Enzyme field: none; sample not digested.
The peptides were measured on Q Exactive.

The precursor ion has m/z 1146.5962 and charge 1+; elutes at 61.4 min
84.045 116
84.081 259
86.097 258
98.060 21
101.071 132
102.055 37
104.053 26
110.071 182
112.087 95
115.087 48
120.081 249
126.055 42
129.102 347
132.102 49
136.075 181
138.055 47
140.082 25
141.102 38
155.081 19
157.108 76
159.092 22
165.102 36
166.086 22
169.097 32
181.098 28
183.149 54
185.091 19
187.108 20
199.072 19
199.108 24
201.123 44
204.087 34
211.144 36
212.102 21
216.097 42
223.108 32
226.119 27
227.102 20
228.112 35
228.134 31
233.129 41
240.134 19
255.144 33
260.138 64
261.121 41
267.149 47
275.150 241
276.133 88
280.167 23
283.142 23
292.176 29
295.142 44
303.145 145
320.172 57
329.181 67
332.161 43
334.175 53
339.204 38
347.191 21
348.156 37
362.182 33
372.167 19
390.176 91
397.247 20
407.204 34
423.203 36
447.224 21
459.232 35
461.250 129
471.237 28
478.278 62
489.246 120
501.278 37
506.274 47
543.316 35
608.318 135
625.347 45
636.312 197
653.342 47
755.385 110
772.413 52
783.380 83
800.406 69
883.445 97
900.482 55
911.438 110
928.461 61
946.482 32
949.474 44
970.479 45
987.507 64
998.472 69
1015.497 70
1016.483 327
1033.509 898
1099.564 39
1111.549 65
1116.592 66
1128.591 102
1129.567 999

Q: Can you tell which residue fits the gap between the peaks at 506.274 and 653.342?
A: Subtraction gives 147.068, which matches the residue mass of phenylalanine (F) (147.068).

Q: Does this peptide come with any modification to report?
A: No, none.

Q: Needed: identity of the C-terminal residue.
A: The residue is leucine or isoleucine (L/I).

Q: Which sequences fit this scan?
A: RYSVFFQSL, probability 99%

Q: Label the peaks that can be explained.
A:
y1 132.10
y3 347.19
b2 320.17
b3 407.20
b4 506.27
b5 653.34
b6 800.41
b7 928.46
b8 1015.50
y2-H2O 201.12
y3-H2O 329.18
b4-NH3 489.25
b5-NH3 636.31
b6-NH3 783.38
b7-NH3 911.44
b8-NH3 998.47
a2 292.18
a4 478.28
a5 625.35
a6 772.41
a8 987.51
prec-H2O 1128.59
prec-NH3 1129.57
internal-SVF 334.18
internal-FFQ 423.20
Q-NH3 immonium 84.05
L/I immonium 86.10
Q immonium 101.07
R-NH3 immonium 112.09
F immonium 120.08
Y immonium 136.08

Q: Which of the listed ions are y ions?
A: y1 and y3.

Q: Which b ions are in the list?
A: b2, b3, b4, b5, b6, b7 and b8.